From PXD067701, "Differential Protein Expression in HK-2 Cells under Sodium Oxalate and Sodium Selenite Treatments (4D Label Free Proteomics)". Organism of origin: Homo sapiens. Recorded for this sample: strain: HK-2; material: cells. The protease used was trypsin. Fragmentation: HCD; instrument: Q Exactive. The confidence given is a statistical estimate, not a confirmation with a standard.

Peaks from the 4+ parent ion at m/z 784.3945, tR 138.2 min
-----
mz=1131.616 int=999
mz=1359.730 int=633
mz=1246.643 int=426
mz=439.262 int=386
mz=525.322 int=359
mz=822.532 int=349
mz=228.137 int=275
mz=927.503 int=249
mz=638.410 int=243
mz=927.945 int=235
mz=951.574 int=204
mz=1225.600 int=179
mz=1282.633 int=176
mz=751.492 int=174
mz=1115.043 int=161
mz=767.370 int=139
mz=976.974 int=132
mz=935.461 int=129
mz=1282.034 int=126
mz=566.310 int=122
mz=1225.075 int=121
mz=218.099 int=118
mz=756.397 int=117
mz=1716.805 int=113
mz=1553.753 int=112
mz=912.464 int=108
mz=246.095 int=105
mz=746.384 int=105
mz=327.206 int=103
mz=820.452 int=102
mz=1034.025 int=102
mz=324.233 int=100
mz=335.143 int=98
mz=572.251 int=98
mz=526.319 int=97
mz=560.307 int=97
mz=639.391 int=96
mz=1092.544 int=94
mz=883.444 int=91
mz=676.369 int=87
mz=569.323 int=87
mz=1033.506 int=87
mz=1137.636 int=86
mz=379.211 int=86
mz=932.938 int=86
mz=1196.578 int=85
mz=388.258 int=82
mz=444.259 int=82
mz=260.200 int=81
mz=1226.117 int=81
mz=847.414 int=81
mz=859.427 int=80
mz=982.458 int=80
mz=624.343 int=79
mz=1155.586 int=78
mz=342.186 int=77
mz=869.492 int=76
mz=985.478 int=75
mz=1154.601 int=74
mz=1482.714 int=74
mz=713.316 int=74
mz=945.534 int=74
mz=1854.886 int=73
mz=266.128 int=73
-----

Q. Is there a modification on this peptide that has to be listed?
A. Modifications to report: none.

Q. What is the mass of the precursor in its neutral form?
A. 3133.549 Da. Working: subtract the proton mass 1.00728 from the m/z, then multiply by 4.

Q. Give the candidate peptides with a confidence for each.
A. VNINMNGYYIVHYADDDWEALIHQLK, probability 99%

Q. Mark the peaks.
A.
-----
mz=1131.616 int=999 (unassigned)
mz=1359.730 int=633 (unassigned)
mz=1246.643 int=426 (unassigned)
mz=439.262 int=386 (unassigned)
mz=525.322 int=359 (y4)
mz=822.532 int=349 (y7)
mz=228.137 int=275 (unassigned)
mz=927.503 int=249 (unassigned)
mz=638.410 int=243 (y5)
mz=927.945 int=235 (unassigned)
mz=951.574 int=204 (y8)
mz=1225.600 int=179 (unassigned)
mz=1282.633 int=176 (unassigned)
mz=751.492 int=174 (y6)
mz=1115.043 int=161 (y18^2)
mz=767.370 int=139 (unassigned)
mz=976.974 int=132 (y16^2)
mz=935.461 int=129 (unassigned)
mz=1282.034 int=126 (unassigned)
mz=566.310 int=122 (unassigned)
mz=1225.075 int=121 (y20^2)
mz=218.099 int=118 (unassigned)
mz=756.397 int=117 (unassigned)
mz=1716.805 int=113 (y14)
mz=1553.753 int=112 (y13)
mz=912.464 int=108 (unassigned)
mz=246.095 int=105 (unassigned)
mz=746.384 int=105 (unassigned)
mz=327.206 int=103 (b3)
mz=820.452 int=102 (unassigned)
mz=1034.025 int=102 (unassigned)
mz=324.233 int=100 (unassigned)
mz=335.143 int=98 (unassigned)
mz=572.251 int=98 (unassigned)
mz=526.319 int=97 (unassigned)
mz=560.307 int=97 (unassigned)
mz=639.391 int=96 (unassigned)
mz=1092.544 int=94 (unassigned)
mz=883.444 int=91 (unassigned)
mz=676.369 int=87 (unassigned)
mz=569.323 int=87 (y9^2)
mz=1033.506 int=87 (y17^2)
mz=1137.636 int=86 (y9)
mz=379.211 int=86 (unassigned)
mz=932.938 int=86 (b16-H2O^2)
mz=1196.578 int=85 (y19^2)
mz=388.258 int=82 (y3)
mz=444.259 int=82 (unassigned)
mz=260.200 int=81 (y2)
mz=1226.117 int=81 (unassigned)
mz=847.414 int=81 (unassigned)
mz=859.427 int=80 (unassigned)
mz=982.458 int=80 (unassigned)
mz=624.343 int=79 (unassigned)
mz=1155.586 int=78 (unassigned)
mz=342.186 int=77 (unassigned)
mz=869.492 int=76 (unassigned)
mz=985.478 int=75 (unassigned)
mz=1154.601 int=74 (unassigned)
mz=1482.714 int=74 (y12)
mz=713.316 int=74 (unassigned)
mz=945.534 int=74 (unassigned)
mz=1854.886 int=73 (unassigned)
mz=266.128 int=73 (unassigned)
-----